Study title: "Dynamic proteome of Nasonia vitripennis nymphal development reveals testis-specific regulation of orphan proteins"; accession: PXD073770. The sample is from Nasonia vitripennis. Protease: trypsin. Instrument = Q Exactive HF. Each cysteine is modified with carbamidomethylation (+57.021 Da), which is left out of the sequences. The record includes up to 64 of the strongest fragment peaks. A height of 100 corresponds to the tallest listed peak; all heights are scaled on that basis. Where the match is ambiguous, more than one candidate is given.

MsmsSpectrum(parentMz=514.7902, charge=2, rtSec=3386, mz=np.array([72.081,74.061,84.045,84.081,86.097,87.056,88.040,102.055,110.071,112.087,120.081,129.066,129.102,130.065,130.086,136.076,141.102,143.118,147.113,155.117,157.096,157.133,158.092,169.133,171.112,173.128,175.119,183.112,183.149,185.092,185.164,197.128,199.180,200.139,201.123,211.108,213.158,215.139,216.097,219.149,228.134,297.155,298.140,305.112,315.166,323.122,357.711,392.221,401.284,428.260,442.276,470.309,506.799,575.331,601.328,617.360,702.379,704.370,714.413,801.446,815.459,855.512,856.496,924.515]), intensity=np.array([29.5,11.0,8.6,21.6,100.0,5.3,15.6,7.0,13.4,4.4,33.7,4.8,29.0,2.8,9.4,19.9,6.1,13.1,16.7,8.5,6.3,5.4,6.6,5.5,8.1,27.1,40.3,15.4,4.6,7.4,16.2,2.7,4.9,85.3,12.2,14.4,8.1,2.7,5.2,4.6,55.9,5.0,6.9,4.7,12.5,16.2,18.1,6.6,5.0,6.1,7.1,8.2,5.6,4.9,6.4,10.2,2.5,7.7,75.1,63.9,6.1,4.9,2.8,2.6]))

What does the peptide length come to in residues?
Residues: 9.

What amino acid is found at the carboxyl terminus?
Arginine, i.e. R.

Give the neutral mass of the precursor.
1027.566 Da, obtained as 2 × (m/z − 1.00728).

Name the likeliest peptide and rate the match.
NLSPSELLR
Match confidence: 99%

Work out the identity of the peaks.
y1 175.119; y3 401.284; y5 617.360; y6 714.413; y6++ 357.711; y7 801.446; b2 228.134; b3 315.166; y1-NH3 158.092; y7-H2O++ 392.221; b2-NH3 211.108; b3-H2O 297.155; b3-NH3 298.140; a1 87.056; a2 200.139; SP-CO internal 157.096; LS-CO internal 173.128; LS-H2O internal 183.112; SP internal 185.092; LS internal 201.123; imm(E-H2O) 84.045; imm(L/I) 86.097; imm(E) 102.055; imm(R-NH3) 112.087

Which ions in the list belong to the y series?
y1, y3, y5, y6 and y7.

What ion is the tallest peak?
Ion imm(L/I) is the peak at m/z 86.097: the immonium ion of leucine or isoleucine.